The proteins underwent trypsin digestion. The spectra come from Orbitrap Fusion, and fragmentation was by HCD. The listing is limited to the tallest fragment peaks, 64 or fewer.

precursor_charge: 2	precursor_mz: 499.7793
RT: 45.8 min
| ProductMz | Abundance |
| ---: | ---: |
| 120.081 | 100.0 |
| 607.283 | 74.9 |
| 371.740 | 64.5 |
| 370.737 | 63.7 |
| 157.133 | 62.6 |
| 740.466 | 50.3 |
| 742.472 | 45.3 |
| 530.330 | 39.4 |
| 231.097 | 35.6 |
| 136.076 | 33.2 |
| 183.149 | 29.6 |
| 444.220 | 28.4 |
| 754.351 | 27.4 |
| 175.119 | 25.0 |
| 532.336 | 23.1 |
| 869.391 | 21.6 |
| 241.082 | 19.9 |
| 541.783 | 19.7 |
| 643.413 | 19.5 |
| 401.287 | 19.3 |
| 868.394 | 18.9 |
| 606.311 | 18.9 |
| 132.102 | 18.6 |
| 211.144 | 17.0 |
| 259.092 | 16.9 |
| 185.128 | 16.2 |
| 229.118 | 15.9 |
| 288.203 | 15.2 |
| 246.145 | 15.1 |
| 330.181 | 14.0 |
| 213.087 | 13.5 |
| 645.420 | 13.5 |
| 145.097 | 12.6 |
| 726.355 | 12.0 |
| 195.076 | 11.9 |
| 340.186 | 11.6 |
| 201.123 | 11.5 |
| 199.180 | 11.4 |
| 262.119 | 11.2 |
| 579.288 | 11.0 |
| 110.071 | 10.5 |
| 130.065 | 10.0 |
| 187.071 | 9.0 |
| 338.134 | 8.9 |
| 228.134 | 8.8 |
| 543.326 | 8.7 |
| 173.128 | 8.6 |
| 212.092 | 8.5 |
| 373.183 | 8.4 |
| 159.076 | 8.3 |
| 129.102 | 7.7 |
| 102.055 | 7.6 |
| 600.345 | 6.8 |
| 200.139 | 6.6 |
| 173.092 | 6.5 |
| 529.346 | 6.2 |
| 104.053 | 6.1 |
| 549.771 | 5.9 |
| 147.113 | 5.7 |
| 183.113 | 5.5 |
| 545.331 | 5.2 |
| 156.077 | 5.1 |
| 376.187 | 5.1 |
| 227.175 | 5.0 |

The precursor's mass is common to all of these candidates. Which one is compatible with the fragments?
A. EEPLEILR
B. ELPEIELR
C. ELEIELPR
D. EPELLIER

The answer is EEPLEILR, option A. Matched b and y fragment ions: 8 for A, 4 for B, 1 for C and 3 for D.

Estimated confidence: 99%
Fragment annotation: a1 (102.055), y1 (175.119), a2 (231.097), b2-H2O (241.082), b2 (259.092), y2 (288.203), b3-H2O (338.134), int EPL (340.186), y6++ (370.737), y3 (401.287), y4 (530.330), y5 (643.413), y6 (740.466)